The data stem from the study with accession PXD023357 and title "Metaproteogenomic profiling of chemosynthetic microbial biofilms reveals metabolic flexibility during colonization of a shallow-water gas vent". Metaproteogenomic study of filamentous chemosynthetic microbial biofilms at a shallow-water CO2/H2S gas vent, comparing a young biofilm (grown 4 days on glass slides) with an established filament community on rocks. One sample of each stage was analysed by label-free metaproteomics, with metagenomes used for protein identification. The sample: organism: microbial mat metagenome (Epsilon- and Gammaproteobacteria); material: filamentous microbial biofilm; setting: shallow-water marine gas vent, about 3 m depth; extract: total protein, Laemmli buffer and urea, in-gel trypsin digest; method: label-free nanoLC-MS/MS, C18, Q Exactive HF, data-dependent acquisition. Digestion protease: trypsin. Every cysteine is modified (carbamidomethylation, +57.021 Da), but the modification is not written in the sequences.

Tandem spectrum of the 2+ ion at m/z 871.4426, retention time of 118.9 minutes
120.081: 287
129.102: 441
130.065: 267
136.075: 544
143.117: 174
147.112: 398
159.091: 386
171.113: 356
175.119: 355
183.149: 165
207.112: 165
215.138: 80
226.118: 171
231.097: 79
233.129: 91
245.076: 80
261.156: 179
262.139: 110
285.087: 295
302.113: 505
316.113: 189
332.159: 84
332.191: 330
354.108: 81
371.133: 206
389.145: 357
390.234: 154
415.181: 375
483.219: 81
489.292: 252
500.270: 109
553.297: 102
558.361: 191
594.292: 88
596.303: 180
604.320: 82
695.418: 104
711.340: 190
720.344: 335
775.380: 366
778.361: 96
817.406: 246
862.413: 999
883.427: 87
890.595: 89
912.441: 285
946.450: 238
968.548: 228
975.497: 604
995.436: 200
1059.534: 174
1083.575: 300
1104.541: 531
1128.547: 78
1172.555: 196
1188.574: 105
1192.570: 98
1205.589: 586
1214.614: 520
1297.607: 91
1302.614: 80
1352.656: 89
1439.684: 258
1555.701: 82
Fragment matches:
  147.112 y_1
  261.156 y_2
  332.191 y_3
  558.361 y_5
  695.418 y_6
  968.548 y_9
  1083.575 y_10
  1214.614 y_11
  171.113 b_2
  415.181 b_4
  1297.607 b_12
  129.102 y_1-H2O
  143.117 a_2
  316.113 int. AED
Sequences that fit: {"VAEDIMDSSVHLIANK": "99%"}
Modified residues: none | Molecular formula: C74H124N20O26S | Matched intensity: 25%